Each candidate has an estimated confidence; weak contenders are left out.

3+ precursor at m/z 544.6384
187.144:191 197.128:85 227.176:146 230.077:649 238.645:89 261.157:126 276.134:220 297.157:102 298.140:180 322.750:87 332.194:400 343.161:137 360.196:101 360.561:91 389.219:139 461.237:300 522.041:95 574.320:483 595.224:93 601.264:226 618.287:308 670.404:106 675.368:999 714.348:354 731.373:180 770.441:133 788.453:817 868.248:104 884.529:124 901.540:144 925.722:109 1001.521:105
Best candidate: DNIAGFLLLTLEANK (confident)
Modified residues: none; Monoisotopic mass: 1630.8930 Da; Precursor error: +0.2 ppm; Explained intensity: 78%; Cleavages seen: 10 of 14; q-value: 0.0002; Protein: GTPase-activating protein GYP7 (GYP7, P48365); Protein positions: 21-35; Measured neutral mass: 1630.893 Da; Residues whose order the peaks leave open: D1-N2, A4-F6, N14-K15
Ion assignments: 227.18 = int. LL, 230.08 = b2, 261.16 = y2, 276.13 = int. AGF, 332.19 = y3, 343.16 = b3, 389.22 = int. IAGF, 461.24 = y4, 574.32 = y5, 601.26 = b6-NH3, 618.29 = b6, 675.37 = y6, 714.35 = b7-NH3, 731.37 = b7, 770.44 = y7-H2O, 788.45 = y7, 901.54 = y8

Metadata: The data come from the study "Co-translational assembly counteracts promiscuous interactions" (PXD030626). Source organism: Saccharomyces cerevisiae. Sample details: material: affinity pull-down eluate. Proteins were cut into peptides with trypsin. The data come from Orbitrap Fusion Lumos. Where isotope peaks gave a fragment's charge, it was converted to its singly charged m/z.